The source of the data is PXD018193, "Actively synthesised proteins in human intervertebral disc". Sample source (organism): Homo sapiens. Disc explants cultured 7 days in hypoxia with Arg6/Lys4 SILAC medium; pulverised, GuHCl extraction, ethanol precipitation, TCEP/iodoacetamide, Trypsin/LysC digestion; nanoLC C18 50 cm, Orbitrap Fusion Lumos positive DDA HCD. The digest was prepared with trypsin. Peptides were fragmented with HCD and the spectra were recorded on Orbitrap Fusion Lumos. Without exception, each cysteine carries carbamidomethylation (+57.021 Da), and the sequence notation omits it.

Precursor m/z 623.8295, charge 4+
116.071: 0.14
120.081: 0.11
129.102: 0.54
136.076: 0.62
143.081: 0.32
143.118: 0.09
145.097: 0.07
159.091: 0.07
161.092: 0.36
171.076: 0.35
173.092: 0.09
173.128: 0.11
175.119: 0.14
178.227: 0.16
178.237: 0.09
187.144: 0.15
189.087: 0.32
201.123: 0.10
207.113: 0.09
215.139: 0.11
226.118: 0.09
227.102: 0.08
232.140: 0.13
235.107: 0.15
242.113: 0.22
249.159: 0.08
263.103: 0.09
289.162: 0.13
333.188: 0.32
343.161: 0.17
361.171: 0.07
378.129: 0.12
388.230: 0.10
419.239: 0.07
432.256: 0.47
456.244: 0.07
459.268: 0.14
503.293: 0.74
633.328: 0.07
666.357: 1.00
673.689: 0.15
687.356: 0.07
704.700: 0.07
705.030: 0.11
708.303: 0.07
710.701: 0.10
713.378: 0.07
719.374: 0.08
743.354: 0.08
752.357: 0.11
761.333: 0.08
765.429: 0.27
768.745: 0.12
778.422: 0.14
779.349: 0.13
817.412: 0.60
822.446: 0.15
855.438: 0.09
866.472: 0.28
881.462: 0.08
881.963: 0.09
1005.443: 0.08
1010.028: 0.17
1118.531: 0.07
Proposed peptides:
1. STATISGLKPGVDYTITVYAVTGR with a sodium ion in place of a proton (+21.982 Da) (unlocalised), probability 90%
Protein's organism: Homo sapiens | Measured neutral mass: 2491.289 Da
Marked peaks: 136.08 (imm. Y) | 145.10 (int TA-CO) | 161.09 (a2+) | 171.08 (b2-H2O+) | 173.09 (int TA) | 173.13 (int IS-CO) | 175.12 (y1+) | 187.14 (int TI-CO) | 189.09 (b2+) | 201.12 (int IS) | 207.11 (int YA-CO) | 215.14 (int TI) | 232.14 (y2+) | 235.11 (int YA) | 242.11 (b3-H2O+) | 333.19 (y3+) | 343.16 (b4-H2O+) | 361.17 (b4+) | 432.26 (y4+) | 456.24 (b5-H2O+) | 503.29 (y5+) | 666.36 (y6+) | 673.69 (y19+++) | 713.38 (b8-H2O+) | 765.43 (y7+) | 768.75 (y22+++) | 817.41 (y15++) | 855.44 (b17-H2O++) | 866.47 (y8+) | 881.46 (y16++) | 881.96 (y16++ M+1) | 1010.03 (y19++)